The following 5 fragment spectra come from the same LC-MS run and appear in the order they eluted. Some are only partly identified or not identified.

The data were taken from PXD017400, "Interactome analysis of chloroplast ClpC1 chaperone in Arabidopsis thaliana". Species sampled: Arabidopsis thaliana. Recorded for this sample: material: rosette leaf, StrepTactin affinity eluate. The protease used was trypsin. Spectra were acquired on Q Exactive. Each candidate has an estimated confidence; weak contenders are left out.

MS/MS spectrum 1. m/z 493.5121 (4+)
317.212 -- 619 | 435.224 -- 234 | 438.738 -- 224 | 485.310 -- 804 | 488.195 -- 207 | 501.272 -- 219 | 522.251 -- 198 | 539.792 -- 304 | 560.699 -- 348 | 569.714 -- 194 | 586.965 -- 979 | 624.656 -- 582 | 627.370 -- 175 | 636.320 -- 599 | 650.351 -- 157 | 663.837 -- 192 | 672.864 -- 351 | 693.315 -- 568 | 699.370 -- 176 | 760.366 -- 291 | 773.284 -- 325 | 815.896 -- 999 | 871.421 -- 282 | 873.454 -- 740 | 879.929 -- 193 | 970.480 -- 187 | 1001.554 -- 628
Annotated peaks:
m/z 317.212: y(3)
m/z 485.310: y(5)
m/z 488.195: int. KDEN[Deamidated]
m/z 501.272: y(9)(2+)
m/z 586.965: y(16)(3+)
m/z 624.656: y(17)(3+)
m/z 663.837: b(12)(2+)
m/z 760.366: y(7)
m/z 815.896: y(15)(2+)
m/z 871.421: b(8)
m/z 873.454: y(8)
m/z 879.929: y(16)(2+)
m/z 970.480: b(9)
m/z 1001.554: y(9)
Call: VIKDEN[Deamidated]GNVKLDC[Carbamidomethyl]PAIGK
Chance of being right: 50%
Runners-up: VIKDENGN[Deamidated]VKLDC[Carbamidomethyl]PAIGK (confidence 45%)
The doubt is over which residue is modified.
Measured neutral mass: 1970.019 Da

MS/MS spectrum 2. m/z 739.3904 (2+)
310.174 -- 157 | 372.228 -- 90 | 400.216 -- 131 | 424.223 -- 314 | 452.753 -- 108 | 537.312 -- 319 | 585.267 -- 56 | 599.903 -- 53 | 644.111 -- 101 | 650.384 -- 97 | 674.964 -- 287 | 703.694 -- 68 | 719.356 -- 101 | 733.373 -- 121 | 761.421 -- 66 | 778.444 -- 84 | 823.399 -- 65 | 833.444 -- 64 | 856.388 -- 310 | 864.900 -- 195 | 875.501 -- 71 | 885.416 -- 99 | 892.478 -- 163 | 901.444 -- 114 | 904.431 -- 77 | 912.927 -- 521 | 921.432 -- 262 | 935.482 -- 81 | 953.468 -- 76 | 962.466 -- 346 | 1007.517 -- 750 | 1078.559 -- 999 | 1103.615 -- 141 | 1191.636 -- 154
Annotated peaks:
m/z 310.174: y(2)
m/z 400.216: b(4)
m/z 424.223: y(3)
m/z 537.312: y(4)
m/z 650.384: y(5)
m/z 761.421: y(6)-NH3
m/z 778.444: y(6)
m/z 892.478: y(7)
m/z 1007.517: y(8)
m/z 1078.559: y(9)
m/z 1191.636: y(10)
Call: TANLAN[Deamidated]NQIINYK
Chance of being right: 85%
Runners-up: TANLANN[Deamidated]QIINYK (confidence 10%)
The doubt is over which residue is modified.
Mods: deamidation on N6
Chemical formula: C64H104N18O22
Explained intensity: 49%
Backbone bonds with an ion: 9 of 12
Measured neutral mass: 1476.766 Da

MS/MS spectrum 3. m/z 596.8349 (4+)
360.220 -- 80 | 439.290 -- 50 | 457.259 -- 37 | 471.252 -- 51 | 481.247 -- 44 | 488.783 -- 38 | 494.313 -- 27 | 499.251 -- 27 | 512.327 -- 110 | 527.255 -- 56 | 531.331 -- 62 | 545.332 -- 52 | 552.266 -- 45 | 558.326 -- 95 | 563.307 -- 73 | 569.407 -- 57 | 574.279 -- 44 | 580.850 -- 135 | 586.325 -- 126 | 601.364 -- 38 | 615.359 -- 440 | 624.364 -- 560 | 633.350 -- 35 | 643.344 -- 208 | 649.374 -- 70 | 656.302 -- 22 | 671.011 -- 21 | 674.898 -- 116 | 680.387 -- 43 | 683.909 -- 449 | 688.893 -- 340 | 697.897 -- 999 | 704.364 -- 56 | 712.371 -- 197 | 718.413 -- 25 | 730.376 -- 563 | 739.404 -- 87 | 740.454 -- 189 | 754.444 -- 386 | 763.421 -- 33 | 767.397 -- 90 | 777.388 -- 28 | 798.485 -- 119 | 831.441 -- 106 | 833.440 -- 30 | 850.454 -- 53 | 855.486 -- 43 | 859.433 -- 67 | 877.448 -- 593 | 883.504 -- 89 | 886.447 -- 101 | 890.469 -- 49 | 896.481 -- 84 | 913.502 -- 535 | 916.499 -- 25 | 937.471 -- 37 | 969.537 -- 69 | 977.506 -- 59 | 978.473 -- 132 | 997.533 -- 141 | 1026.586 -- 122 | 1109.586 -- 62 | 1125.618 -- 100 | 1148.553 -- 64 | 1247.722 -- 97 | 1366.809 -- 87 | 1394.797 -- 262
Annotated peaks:
m/z 360.220: y(4)
m/z 471.252: y(5)-H2O
m/z 488.783: b(9)(2+)
m/z 494.313: b(5)-H2O
m/z 512.327: b(5)
m/z 545.332: b(10)(2+)
m/z 580.850: b(11)(2+)
m/z 586.325: y(6)
m/z 615.359: b(12)-H2O(2+)
m/z 624.364: b(12)(2+)
m/z 643.344: y(7)
m/z 688.893: b(13)-H2O(2+)
m/z 697.897: b(13)(2+)
m/z 712.371: y(8)-H2O
m/z 730.376: y(8)
m/z 754.444: b(14)(2+)
m/z 831.441: y(16)(2+)
m/z 859.433: y(9)-H2O
m/z 877.448: y(9)
m/z 1247.722: b(12)
m/z 1366.809: a(13)
m/z 1394.797: b(13)
Call: VGLKNPNRPIASFIFSGPT[Formyl]GVGK
Chance of being right: 75%
Runners-up: VGLKNPNRPIASFIFS[Formyl]GPTGVGK (confidence 15%)
The doubt is over which residue is modified.
Measured neutral mass: 2383.310 Da

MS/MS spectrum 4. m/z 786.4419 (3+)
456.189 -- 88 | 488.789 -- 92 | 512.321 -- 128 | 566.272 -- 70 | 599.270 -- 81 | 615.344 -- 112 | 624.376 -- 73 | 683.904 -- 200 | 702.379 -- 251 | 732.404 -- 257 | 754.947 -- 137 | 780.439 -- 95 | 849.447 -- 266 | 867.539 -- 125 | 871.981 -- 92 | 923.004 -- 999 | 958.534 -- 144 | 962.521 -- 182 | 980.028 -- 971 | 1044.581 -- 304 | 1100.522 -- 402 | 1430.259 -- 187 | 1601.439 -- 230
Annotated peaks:
m/z 488.789: b(9)(2+)
m/z 512.321: b(5)
m/z 615.344: y(7)
m/z 702.379: y(8)
m/z 780.439: prec-NH3(3+)
m/z 849.447: y(9)
m/z 923.004: y(18)(2+)
m/z 962.521: y(10)
m/z 980.028: y(19)(2+)
Call: VGLKNPNRPIASFIFSGPTGVGK with an M+1 precursor
Chance of being right: 75%
Runners-up: VGLKN[Deamidated]PNRPIASFIFSGPTGVGK (confidence 5%)
A deamidated peptide is hard to tell from a heavier isotope of the unmodified one.
Measured neutral mass: 2356.304 Da (M+1 peak)

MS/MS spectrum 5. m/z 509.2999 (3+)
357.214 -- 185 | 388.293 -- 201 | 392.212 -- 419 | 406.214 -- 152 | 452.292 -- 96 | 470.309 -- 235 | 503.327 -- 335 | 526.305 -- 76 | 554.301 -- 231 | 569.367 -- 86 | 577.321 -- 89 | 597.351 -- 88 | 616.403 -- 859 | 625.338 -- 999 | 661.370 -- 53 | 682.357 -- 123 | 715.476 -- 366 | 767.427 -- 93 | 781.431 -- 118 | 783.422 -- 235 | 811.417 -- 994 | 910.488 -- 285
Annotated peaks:
m/z 357.214: int. LDK
m/z 388.293: y(3)
m/z 406.214: b(6)(2+)
m/z 503.327: y(4)
m/z 526.305: a(4)
m/z 554.301: b(4)
m/z 577.321: int. K[Dimethyl]YAW
m/z 616.403: y(5)
m/z 625.338: b(5)
m/z 715.476: y(6)
m/z 783.422: a(6)
m/z 811.417: b(6)
m/z 910.488: b(7)
Call: SFK[Dimethyl]YAWVLDKLK
Chance of being right: 85%
Mods: dimethylation on K3
Chemical formula: C76H116N16O17
Explained intensity: 79%
Backbone bonds with an ion: 6 of 11
Measured neutral mass: 1524.878 Da